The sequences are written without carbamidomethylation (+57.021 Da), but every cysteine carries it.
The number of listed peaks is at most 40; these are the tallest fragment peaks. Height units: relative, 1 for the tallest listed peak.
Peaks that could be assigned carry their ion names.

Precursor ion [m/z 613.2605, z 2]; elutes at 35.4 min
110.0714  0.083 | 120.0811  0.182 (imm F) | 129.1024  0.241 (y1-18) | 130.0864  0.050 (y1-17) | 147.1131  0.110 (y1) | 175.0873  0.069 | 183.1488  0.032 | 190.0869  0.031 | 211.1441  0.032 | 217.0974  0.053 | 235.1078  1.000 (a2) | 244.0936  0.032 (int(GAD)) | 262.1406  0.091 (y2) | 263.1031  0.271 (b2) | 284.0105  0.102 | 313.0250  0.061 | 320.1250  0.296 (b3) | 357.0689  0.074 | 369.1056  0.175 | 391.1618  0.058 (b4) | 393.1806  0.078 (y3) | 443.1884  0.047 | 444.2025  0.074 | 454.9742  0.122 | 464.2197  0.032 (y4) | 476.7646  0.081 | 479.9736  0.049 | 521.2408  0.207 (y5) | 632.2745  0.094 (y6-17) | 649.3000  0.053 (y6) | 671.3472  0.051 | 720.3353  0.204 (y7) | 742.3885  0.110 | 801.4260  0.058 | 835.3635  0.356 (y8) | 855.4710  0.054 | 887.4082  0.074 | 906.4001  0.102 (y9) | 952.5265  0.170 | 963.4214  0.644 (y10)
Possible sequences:
- DFGADAQGAMN(deam)K [0.99]
Chemical formula: C50H76N14O20S
Error: -1.3 ppm
Share of listed intensity explained: 72%
Organism: Homo sapiens
Precursor neutral mass: 1224.506 Da

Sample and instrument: Organism: Homo sapiens. The method of fragmentation was HCD.